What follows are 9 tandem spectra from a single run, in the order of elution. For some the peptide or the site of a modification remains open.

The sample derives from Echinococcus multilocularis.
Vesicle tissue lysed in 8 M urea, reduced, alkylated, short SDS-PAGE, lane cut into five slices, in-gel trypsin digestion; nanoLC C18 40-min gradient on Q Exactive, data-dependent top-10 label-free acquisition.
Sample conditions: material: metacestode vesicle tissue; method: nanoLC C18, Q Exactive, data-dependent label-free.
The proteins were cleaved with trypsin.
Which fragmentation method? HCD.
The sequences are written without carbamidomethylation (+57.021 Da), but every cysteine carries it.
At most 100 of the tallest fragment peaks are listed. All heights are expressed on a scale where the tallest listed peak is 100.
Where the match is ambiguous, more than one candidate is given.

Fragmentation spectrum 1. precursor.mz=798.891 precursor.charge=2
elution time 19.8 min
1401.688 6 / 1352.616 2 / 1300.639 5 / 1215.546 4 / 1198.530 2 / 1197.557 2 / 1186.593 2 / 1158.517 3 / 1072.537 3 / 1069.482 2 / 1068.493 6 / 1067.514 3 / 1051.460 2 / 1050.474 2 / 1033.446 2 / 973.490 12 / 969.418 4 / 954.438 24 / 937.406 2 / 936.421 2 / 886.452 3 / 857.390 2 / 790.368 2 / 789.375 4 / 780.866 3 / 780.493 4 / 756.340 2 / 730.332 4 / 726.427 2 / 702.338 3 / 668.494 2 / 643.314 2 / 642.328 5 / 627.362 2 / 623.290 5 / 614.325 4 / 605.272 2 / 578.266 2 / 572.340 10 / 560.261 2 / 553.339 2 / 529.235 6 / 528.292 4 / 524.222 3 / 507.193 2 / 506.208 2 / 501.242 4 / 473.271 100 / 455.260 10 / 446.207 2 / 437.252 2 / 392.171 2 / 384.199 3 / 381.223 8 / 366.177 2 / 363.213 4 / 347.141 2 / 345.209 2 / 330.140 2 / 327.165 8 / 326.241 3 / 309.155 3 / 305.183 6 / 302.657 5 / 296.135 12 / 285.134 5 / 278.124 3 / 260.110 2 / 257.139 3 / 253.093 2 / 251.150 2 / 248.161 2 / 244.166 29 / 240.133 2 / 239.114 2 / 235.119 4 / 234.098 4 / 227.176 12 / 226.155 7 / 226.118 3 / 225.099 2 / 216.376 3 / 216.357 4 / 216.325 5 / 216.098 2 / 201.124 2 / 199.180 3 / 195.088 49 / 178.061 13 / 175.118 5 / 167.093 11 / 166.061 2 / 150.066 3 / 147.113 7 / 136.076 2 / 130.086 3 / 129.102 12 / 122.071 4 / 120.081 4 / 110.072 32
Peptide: GHTNNVSCVVFHPK at M+1, 99%
Annotated peaks: imm(H) = 110.07; imm(F) = 120.08; y1-H2O = 129.10; y1-NH3 = 130.09; y1 = 147.11; a2 = 167.09; b2 = 195.09; y2-H2O = 226.16; y2 = 244.17; b3-H2O = 278.12; b3 = 296.14; internal-TNN = 330.14; y3-H2O = 363.21; y3 = 381.22; b4-H2O = 392.17; internal-VSCV = 446.21; b5-H2O = 506.21; b5-NH3 = 507.19; b5 = 524.22; y4 = 528.29; b6-H2O = 605.27; b6 = 623.29; y5 = 627.36; y6 = 726.43; prec-H2O(2+) = 789.38; y7 = 886.45; b9 = 969.42; y8 = 973.49; b10-H2O = 1050.47; b10-NH3 = 1051.46; b10 = 1068.49; y10 = 1186.59; b11-H2O = 1197.56; b11-NH3 = 1198.53; b11 = 1215.55; y11 = 1300.64; b12 = 1352.62; y12 = 1401.69

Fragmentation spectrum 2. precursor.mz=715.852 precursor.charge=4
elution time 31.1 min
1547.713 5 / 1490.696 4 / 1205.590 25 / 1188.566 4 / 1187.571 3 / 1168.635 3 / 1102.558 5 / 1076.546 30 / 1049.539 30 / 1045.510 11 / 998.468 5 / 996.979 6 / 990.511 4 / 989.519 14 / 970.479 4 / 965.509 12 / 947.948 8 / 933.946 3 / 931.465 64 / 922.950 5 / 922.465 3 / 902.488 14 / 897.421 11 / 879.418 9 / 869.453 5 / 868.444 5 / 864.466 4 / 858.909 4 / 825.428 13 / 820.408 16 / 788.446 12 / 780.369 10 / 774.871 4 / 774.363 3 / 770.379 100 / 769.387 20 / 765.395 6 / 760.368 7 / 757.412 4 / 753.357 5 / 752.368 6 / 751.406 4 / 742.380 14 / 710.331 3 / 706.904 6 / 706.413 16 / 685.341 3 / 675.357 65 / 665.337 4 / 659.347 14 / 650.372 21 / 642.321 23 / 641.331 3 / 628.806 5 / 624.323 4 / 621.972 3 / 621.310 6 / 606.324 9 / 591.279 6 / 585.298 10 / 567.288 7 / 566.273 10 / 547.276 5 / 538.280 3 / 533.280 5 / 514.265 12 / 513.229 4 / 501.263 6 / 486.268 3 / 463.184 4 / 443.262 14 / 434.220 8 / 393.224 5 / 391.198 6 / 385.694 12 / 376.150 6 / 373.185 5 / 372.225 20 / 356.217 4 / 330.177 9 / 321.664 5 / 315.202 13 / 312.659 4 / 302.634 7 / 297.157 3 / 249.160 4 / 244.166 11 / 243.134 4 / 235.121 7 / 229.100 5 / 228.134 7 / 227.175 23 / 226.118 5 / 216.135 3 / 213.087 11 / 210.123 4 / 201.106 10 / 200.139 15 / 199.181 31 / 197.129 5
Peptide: ERLDAGQPMPDYLRDHPVYYAGPAK at M+1, 99%
Annotated peaks: internal-PV = 197.13; y2-H2O = 200.14; internal-PM-CO = 201.11; internal-PD = 213.09; internal-QP = 226.12; internal-PM = 229.10; internal-HP = 235.12; internal-AGPA = 297.16; b6-H2O(2+) = 312.66; y3 = 315.20; b6(2+) = 321.66; y4 = 372.23; internal-PDY = 376.15; b7(2+) = 385.69; b8(2+) = 434.22; y5 = 443.26; a4 = 486.27; b4 = 514.27; b5-H2O = 567.29; b5 = 585.30; y6 = 606.32; y16(3+) = 621.31; b6 = 642.32; a7 = 742.38; b7-H2O = 752.37; b7-NH3 = 753.36; y7 = 769.39; b7 = 770.38; y14(2+) = 825.43; b15(2+) = 879.42; y16-H2O(2+) = 922.47; y16-NH3(2+) = 922.95; y16(2+) = 931.47; b16(2+) = 947.95; y9 = 965.51; a9 = 970.48; y17(2+) = 996.98; b9 = 998.47; y18(2+) = 1045.51; y10 = 1102.56

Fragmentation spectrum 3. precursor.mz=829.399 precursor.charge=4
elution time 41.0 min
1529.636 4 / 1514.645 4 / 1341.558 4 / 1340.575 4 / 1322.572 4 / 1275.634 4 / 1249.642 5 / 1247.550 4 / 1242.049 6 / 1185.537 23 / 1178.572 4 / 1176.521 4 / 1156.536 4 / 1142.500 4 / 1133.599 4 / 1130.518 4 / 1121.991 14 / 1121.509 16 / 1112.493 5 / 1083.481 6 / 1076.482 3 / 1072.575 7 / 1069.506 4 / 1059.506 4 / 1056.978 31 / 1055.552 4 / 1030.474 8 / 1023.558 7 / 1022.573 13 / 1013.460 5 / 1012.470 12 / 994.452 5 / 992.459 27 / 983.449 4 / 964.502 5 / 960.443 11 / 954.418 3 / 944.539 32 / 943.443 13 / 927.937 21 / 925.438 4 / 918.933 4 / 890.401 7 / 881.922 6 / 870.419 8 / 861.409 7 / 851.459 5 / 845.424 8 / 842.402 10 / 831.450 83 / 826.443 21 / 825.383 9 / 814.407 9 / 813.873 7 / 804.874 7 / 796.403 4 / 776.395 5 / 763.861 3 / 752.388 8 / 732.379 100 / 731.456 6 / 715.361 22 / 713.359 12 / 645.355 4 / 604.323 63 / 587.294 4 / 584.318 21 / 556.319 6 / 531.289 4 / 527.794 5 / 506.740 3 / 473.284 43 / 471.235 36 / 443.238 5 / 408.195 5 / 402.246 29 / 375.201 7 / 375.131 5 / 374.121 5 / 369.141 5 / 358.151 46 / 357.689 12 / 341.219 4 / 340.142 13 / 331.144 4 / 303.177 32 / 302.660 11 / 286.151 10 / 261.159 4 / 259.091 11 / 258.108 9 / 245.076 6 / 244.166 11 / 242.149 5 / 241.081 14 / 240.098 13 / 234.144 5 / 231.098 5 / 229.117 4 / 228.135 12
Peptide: GYHLIEETSPGHFGTIDEEEQLVQMAVQR at M+1, 99%
Annotated peaks: internal-VQ = 228.14; internal-ID = 229.12; internal-ET = 231.10; internal-EQ-H2O = 240.10; internal-EE-H2O = 241.08; internal-QL = 242.15; internal-DE = 245.08; internal-EQ = 258.11; internal-EE = 259.09; y2-NH3 = 286.15; y5(2+) = 302.66; y2 = 303.18; internal-QMA = 331.14; b3-H2O = 340.14; internal-QLV = 341.22; b3 = 358.15; internal-DEE = 374.12; y3 = 402.25; a4 = 443.24; b4 = 471.24; y4 = 473.28; b9-H2O(2+) = 506.74; a5 = 556.32; b5 = 584.32; y5-NH3 = 587.29; y5 = 604.32; b6 = 713.36; y6-NH3 = 715.36; y6 = 732.38; b15-H2O(2+) = 804.87; b15(2+) = 813.87; a7 = 814.41; y7 = 831.45; b7 = 842.40; b23(3+) = 861.41; b16(2+) = 870.42; b17-H2O(2+) = 918.93; b8-H2O = 925.44; b17(2+) = 927.94; b8 = 943.44; y8 = 944.54; b18-H2O(2+) = 983.45; b18(2+) = 992.46; b9-H2O = 1012.47; b9 = 1030.47; y9-NH3 = 1055.55; b19(2+) = 1056.98; y9 = 1072.58; b20-H2O(2+) = 1112.49; b20(2+) = 1121.51; b21-H2O(2+) = 1176.52; b21(2+) = 1185.54

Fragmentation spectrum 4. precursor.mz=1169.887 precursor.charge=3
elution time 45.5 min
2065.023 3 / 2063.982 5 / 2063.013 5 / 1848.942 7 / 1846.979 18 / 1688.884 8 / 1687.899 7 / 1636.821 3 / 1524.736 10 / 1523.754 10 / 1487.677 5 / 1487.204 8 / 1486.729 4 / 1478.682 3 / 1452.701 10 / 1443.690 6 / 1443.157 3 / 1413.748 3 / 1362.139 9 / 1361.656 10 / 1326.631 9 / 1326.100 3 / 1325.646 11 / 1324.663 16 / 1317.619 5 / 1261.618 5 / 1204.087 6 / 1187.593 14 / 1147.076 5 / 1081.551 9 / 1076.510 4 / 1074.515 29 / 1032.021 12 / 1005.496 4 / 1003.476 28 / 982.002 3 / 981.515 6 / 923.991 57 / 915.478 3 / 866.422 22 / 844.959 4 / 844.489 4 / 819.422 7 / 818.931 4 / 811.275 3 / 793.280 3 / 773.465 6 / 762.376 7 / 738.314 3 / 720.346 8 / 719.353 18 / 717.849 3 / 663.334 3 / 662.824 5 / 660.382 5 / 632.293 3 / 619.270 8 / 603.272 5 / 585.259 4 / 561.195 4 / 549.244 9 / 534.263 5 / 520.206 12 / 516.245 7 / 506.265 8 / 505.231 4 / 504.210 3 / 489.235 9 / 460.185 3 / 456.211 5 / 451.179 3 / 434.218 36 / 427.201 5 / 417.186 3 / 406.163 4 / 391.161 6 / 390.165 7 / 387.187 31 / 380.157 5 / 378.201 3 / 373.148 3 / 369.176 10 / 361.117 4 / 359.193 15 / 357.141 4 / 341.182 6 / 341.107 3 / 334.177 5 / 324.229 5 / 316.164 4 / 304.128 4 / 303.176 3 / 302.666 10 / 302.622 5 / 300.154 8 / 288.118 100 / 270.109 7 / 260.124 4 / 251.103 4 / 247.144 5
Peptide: SAEVFSYAEDN[+0.9840]MVTDPLLAQHLAHFGIDMQR at M+1, 55%; or SAEVFSYAEDNMVTDPLLAQHLAHFGIDMQR at M+2, 35%
Deamidation and a 13C precursor both add about 1 Da.
Annotated peaks under the best match: internal-VF = 247.14; internal-SY = 251.10; a3 = 260.12; b3-H2O = 270.11; b3 = 288.12; internal-AEV = 300.15; y2 = 303.18; internal-VFS-H2O = 316.16; internal-PLL = 324.23; internal-VFS = 334.18; a4 = 359.19; b4-H2O = 369.18; b4 = 387.19; y3-NH3 = 417.19; y3 = 434.22; internal-SYAE = 451.18; b5-H2O = 516.25; b5 = 534.26; y4 = 549.24; b6-H2O = 603.27; internal-PLLAQH = 660.38; y11(2+) = 662.82; y12-H2O(2+) = 717.85; y6 = 719.35; y13(2+) = 762.38; y14(2+) = 818.93; y7 = 866.42; y16-NH3(2+) = 915.48; y16(2+) = 923.99; y17(2+) = 981.52; y8 = 1003.48; y18(2+) = 1032.02; y9 = 1074.52; y19(2+) = 1081.55; y20(2+) = 1147.08; y10 = 1187.59; y23-H2O(2+) = 1317.62; y11 = 1324.66; y23(2+) = 1326.63; y24(2+) = 1362.14; y25(2+) = 1443.69; y12 = 1452.70; y26-NH3(2+) = 1478.68; y26(2+) = 1487.20; y13 = 1523.75; y14 = 1636.82; y16 = 1846.98; y18 = 2063.01

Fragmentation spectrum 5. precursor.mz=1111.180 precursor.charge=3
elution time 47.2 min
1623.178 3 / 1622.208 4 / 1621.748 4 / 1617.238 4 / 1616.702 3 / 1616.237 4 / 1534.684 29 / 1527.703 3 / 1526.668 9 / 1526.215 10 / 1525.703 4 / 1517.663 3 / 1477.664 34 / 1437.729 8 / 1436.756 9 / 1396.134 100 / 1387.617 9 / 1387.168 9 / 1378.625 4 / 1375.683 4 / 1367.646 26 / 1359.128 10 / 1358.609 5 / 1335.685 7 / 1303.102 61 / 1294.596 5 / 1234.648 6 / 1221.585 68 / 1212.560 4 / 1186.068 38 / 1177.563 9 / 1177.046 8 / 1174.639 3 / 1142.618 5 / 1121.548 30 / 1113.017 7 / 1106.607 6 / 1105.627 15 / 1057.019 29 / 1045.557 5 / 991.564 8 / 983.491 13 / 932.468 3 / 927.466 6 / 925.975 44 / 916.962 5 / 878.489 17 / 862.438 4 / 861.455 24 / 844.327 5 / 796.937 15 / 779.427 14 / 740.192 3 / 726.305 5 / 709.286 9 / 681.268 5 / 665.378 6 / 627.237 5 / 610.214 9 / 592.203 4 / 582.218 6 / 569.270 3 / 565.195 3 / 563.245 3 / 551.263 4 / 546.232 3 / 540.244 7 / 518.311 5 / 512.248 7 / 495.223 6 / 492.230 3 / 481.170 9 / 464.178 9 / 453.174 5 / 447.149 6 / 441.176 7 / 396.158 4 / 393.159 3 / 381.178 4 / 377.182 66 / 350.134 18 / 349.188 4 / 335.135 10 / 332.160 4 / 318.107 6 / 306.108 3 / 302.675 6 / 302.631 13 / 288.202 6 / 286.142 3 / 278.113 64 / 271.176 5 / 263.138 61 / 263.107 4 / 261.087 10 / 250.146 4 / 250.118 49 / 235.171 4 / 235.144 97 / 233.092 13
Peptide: VYNYGEYAEEFDEERTTENIVNFMVLR at M+1, 99%
Annotated peaks: a2 = 235.14; internal-YN-CO = 250.12; b2 = 263.14; y2-NH3 = 271.18; internal-YN = 278.11; y2 = 288.20; internal-NYG = 335.14; a3 = 349.19; internal-YGE = 350.13; b3 = 377.18; internal-NFM = 393.16; internal-YNY = 441.18; internal-NYGE = 464.18; internal-VNFM = 492.23; a4 = 512.25; y4 = 518.31; b4 = 540.24; y5 = 665.38; b6-NH3 = 709.29; b6 = 726.31; y6 = 779.43; y13(2+) = 796.94; y14(2+) = 861.46; y7 = 878.49; y15-H2O(2+) = 916.96; y15(2+) = 925.98; y16(2+) = 983.49; y8 = 991.56; y17(2+) = 1057.02; y9 = 1105.63; y18-NH3(2+) = 1113.02; y18(2+) = 1121.55; y19-H2O(2+) = 1177.05; y19-NH3(2+) = 1177.56; y19(2+) = 1186.07; y20-H2O(2+) = 1212.56; y20(2+) = 1221.59; y10 = 1234.65; y21-NH3(2+) = 1294.60; y21(2+) = 1303.10; y11 = 1335.69; y22-H2O(2+) = 1358.61; y22-NH3(2+) = 1359.13; y22(2+) = 1367.65; y23-H2O(2+) = 1387.17; y23-NH3(2+) = 1387.62; y23(2+) = 1396.13; y12 = 1436.76; y24(2+) = 1477.66; y25-H2O(2+) = 1525.70; y25-NH3(2+) = 1526.22; y25(2+) = 1534.68; y26(2+) = 1616.24

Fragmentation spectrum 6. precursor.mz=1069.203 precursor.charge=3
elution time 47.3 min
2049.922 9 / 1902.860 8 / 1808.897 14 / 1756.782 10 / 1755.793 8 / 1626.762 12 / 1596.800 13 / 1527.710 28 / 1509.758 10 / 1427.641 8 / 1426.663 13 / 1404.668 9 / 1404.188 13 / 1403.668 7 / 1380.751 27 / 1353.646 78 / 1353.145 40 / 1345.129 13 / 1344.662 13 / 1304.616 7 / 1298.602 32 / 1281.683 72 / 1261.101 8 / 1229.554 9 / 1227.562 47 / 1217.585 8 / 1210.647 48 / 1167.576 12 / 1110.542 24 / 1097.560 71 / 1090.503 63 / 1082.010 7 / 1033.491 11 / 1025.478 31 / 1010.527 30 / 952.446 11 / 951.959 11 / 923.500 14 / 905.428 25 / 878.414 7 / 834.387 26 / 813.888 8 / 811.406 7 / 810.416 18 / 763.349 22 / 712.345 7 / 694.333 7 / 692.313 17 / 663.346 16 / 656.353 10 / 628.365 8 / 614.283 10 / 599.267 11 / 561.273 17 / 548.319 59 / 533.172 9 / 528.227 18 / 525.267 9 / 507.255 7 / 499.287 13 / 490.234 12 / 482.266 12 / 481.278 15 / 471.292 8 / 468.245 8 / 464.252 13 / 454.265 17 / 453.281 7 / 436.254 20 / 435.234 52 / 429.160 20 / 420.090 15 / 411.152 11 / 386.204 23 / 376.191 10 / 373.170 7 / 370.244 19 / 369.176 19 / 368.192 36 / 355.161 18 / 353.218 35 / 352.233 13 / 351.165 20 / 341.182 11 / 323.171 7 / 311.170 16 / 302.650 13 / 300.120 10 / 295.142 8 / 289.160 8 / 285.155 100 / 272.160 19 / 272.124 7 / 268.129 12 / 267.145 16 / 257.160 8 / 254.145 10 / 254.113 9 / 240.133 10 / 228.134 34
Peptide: LNGLTPSSTLGIFFEVTQAHGQAAAMANSGGR at M+2, 99%
Annotated peaks: b2 = 228.13; internal-PSS-H2O = 254.11; a3 = 257.16; b3-H2O = 267.15; b3-NH3 = 268.13; internal-PSS = 272.12; internal-GLT = 272.16; b3 = 285.16; y3 = 289.16; internal-FF = 295.14; y8-H2O(2+) = 373.17; y4 = 376.19; internal-NGLT = 386.20; a5 = 471.29; b5-H2O = 481.28; b5-NH3 = 482.27; y5 = 490.23; b5 = 499.29; y6 = 561.27; y13(2+) = 614.28; y7 = 692.31; y8 = 763.35; y17(2+) = 813.89; y9 = 834.39; y18(2+) = 878.41; y10 = 905.43; y19(2+) = 951.96; y20(2+) = 1025.48; y11 = 1033.49; y21(2+) = 1082.01; y12 = 1090.50; y22(2+) = 1110.54; y24(2+) = 1217.59; y13 = 1227.56; y25(2+) = 1261.10; y14 = 1298.60; y26(2+) = 1304.62; y27-NH3(2+) = 1344.66; y27(2+) = 1353.15; y27(2+)+i = 1353.65; y28(2+) = 1403.67; y15 = 1426.66; y16 = 1527.71; y17 = 1626.76; y18 = 1755.79; y18+i = 1756.78; y19 = 1902.86; y20 = 2049.92

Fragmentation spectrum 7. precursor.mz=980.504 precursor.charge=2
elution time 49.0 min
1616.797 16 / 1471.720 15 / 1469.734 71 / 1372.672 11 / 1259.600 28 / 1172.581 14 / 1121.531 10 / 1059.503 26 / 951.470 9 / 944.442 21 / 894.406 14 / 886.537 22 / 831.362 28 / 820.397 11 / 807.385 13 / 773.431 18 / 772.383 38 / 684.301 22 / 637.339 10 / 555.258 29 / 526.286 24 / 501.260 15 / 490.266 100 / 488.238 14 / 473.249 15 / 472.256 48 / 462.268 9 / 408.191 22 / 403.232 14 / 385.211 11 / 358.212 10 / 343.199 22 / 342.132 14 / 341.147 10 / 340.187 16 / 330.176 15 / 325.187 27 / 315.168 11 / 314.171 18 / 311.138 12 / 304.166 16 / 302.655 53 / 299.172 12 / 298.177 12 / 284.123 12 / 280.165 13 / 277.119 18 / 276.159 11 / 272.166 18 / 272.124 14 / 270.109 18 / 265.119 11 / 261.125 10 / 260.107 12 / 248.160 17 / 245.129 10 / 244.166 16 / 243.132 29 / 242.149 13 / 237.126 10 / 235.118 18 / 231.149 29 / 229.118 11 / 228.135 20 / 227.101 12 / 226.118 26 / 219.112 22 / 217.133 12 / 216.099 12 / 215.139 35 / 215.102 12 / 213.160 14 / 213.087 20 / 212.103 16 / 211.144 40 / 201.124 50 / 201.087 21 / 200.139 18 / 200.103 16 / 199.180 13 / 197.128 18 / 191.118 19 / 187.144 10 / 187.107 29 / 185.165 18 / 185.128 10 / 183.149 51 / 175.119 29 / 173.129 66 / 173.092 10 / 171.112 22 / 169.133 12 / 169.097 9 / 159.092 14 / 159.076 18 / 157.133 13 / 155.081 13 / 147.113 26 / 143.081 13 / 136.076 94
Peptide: DVKFPLSLDLFEFCTK at M+1, 99%
Annotated peaks: y1 = 147.11; a2 = 187.11; b2 = 215.10; y2 = 248.16; internal-PLS-H2O = 280.17; internal-PLS = 298.18; b3-H2O = 325.19; b3 = 343.20; internal-FPL = 358.21; y3 = 408.19; a4 = 462.27; b4-H2O = 472.26; b4 = 490.27; internal-PLSLD = 526.29; y4 = 555.26; y5 = 684.30; y6 = 831.36; y7 = 944.44; y9 = 1172.58; y10 = 1259.60; y11 = 1372.67; y12 = 1469.73; y13 = 1616.80

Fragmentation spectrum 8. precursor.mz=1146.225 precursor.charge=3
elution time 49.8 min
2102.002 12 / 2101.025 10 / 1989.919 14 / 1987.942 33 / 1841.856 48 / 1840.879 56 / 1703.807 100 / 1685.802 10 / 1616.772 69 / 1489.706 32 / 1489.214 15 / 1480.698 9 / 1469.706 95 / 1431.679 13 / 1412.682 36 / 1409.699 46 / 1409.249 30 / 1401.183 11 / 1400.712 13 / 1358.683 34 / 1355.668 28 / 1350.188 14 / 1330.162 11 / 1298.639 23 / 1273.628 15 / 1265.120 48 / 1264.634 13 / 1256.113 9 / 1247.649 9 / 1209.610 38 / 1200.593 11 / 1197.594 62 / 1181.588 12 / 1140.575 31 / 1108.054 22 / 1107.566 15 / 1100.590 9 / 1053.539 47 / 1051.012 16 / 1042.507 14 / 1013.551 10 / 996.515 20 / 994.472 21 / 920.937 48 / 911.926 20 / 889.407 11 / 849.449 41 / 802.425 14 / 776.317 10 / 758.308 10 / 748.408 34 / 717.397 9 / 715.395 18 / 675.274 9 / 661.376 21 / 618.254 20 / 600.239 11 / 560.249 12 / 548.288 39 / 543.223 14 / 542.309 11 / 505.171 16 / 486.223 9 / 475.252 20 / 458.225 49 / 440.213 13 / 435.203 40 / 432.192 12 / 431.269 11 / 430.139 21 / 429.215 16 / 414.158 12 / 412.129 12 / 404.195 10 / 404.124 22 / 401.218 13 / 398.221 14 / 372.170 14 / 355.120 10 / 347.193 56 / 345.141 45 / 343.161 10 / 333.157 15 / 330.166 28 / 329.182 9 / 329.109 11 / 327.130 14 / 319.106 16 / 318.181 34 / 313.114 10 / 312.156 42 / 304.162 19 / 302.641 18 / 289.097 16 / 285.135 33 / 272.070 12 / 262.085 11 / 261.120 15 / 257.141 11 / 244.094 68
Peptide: LTDQCTGLQGFLLFHSFGGGTGSGFTSLLMER at M+2, 99%
Annotated peaks: internal-DQ = 244.09; internal-FH-CO = 257.14; internal-CT = 262.09; internal-FH = 285.14; internal-QC = 289.10; y2 = 304.16; b3-H2O = 312.16; internal-GFL = 318.18; internal-CTG = 319.11; internal-TDQ-H2O = 327.13; b3 = 330.17; internal-QGF = 333.16; internal-TDQ = 345.14; internal-FHS = 372.17; internal-LFH = 398.22; internal-DQC = 404.12; internal-CTGL = 432.19; y3 = 435.20; b4-H2O = 440.21; b4 = 458.23; internal-TDQC = 505.17; y4 = 548.29; b5-H2O = 600.24; b5 = 618.25; y5 = 661.38; y6 = 748.41; b7-H2O = 758.31; b7 = 776.32; y7 = 849.45; b8 = 889.41; y18-H2O(2+) = 911.93; y18(2+) = 920.94; y19(2+) = 994.47; y8 = 996.52; y20-NH3(2+) = 1042.51; y20(2+) = 1051.01; y9 = 1053.54; y21(2+) = 1107.57; y10 = 1140.58; y11 = 1197.59; y23-H2O(2+) = 1200.59; y23(2+) = 1209.61; y24-H2O(2+) = 1264.63; y24-NH3(2+) = 1265.12; y24(2+) = 1273.63; y12 = 1298.64; y25(2+) = 1330.16; y13 = 1355.67; y26(2+) = 1358.68; y27-NH3(2+) = 1400.71; y14 = 1412.68; y15 = 1469.71; y28-NH3(2+) = 1480.70; y28(2+) = 1489.21; y28(2+)+i = 1489.71; y16 = 1616.77; y17-H2O = 1685.80; y17 = 1703.81; y18 = 1840.88; y19 = 1987.94; y20 = 2101.03

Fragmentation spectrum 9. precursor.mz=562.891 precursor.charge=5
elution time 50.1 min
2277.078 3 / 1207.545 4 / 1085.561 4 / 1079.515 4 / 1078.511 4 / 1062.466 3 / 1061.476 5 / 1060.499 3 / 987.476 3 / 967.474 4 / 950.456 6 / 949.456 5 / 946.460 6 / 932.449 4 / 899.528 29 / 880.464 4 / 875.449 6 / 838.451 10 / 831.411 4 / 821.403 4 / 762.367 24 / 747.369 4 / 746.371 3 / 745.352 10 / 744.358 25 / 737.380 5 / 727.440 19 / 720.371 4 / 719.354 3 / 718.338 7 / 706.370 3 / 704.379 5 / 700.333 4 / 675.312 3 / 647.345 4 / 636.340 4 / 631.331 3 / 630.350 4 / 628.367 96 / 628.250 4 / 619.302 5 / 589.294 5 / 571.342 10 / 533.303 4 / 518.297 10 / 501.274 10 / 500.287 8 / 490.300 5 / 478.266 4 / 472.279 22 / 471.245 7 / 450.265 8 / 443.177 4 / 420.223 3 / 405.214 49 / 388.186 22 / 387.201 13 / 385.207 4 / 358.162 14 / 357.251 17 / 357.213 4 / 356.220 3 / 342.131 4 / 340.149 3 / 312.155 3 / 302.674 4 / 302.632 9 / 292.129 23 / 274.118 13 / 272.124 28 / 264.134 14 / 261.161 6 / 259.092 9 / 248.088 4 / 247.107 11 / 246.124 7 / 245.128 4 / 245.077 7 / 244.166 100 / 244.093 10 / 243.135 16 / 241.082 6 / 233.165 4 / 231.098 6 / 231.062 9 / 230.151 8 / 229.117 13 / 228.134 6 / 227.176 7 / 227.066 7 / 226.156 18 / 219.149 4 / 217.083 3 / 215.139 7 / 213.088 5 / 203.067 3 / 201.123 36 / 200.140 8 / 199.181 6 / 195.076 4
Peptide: QYLLEDIEETTKFLDDQVGVDLPK at M+2, 99%
Annotated peaks: internal-LL-CO = 199.18; internal-QV-CO = 200.14; internal-DI-CO = 201.12; internal-DD-CO = 203.07; internal-ET-H2O = 213.09; internal-LE-CO = 215.14; internal-ED-CO = 217.08; y2-H2O = 226.16; internal-ED-H2O = 227.07; internal-LL = 227.18; internal-QV = 228.13; internal-DI = 229.12; internal-TK = 230.15; internal-DD = 231.06; internal-ET = 231.10; internal-FL-CO = 233.17; internal-EE-H2O = 241.08; internal-LE = 243.14; internal-DQ = 244.09; y2 = 244.17; internal-ED = 245.08; internal-EE = 259.09; internal-FL = 261.16; a2 = 264.13; internal-GVD = 272.12; b2-H2O = 274.12; b2 = 292.13; internal-LED-H2O = 340.15; internal-LLE = 356.22; y3 = 357.25; internal-LED = 358.16; internal-GVDL = 385.21; b3-H2O = 387.20; b3-NH3 = 388.19; b3 = 405.21; internal-LLED = 471.25; y4 = 472.28; internal-TTKF = 478.27; a4 = 490.30; b4-H2O = 500.29; b4-NH3 = 501.27; b4 = 518.30; y5 = 571.34; y6 = 628.37; b5 = 647.35; y7 = 727.44; b6-H2O = 744.36; b6-NH3 = 745.35; b6 = 762.37; y15(2+) = 838.45; b7 = 875.45; y17(2+) = 967.47; b8-NH3 = 987.48; y10 = 1085.56